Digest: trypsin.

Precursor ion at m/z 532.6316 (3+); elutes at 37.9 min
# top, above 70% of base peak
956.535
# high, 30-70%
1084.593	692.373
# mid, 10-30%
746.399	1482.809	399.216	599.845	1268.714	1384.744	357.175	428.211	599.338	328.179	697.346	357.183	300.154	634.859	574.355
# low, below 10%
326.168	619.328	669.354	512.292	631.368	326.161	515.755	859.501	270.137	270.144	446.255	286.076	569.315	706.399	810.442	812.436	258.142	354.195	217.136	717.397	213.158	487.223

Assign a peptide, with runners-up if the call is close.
{"IVN(+0.98)ALGAPIDGKGEIK": "near certain, 99%"}

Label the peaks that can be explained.
  956.54 y9
  1084.59 y11
  692.37 y14++
  746.40 y7
  1482.81 y15
  1268.71 y13
  357.18 internal-N(+0.98)ALG
  599.34 y12++
  300.15 internal-N(+0.98)AL
  634.86 y13++
  574.36 y5
  326.17 internal-PID
  631.37 y6
  446.26 y4
  213.16 b2

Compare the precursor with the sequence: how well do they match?
Calculation gives m/z 532.6383, hence an error of -12.5 ppm.

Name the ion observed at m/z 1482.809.
What appears at m/z 1482.809 is y15, namely the last 15 residues (VNALGAPIDGKGEIK), charge 1+.